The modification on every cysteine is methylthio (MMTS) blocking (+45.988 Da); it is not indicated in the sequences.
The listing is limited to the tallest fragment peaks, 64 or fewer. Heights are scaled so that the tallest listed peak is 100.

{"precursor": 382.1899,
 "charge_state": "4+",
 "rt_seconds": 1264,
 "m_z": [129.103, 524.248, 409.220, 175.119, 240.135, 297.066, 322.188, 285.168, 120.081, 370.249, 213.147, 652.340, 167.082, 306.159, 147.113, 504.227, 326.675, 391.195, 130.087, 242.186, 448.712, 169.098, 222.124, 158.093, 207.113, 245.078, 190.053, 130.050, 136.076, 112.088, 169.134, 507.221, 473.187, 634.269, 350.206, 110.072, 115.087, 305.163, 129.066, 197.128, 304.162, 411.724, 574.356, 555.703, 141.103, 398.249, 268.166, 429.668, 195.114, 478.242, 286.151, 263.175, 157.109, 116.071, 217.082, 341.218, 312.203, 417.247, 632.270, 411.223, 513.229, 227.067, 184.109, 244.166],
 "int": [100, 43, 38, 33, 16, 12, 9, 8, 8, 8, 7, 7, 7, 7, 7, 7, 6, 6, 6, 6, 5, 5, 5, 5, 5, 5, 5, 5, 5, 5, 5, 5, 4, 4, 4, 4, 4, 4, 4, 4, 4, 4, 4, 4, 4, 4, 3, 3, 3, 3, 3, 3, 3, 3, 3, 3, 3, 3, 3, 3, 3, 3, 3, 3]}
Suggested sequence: LKQMEDEKN[Deamidated]SFR
Reliability: firm, 99%
Mass error: +4.1 ppm
Bond coverage: 10 of 11
Protein: Myosin-9 (Myh9, Q8VDD5)
Position in protein: 1331-1342
Taxon: Mus musculus
Measured neutral mass: 1524.730 Da
Peak annotations: 175.119 (y1) | 322.188 (y2) | 409.220 (y3) | 524.248 (y4) | 652.340 (y5) | 326.675 (y5++) | 391.195 (y6++) | 448.712 (y7++) | 513.229 (y8++) | 242.186 (b2) | 370.249 (b3) | 157.109 (y1-H2O) | 158.093 (y1-NH3) | 305.163 (y2-NH3) | 507.221 (y4-NH3) | 504.227 (y8-H2O++) | 634.269 (y10-NH3++) | 112.088 (imm. R-NH3) | 120.081 (imm. F)

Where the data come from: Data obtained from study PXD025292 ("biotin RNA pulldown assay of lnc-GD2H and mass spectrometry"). The analysed material came from Mus musculus. Digestion was done with trypsin. Acquisition instrument: Q Exactive.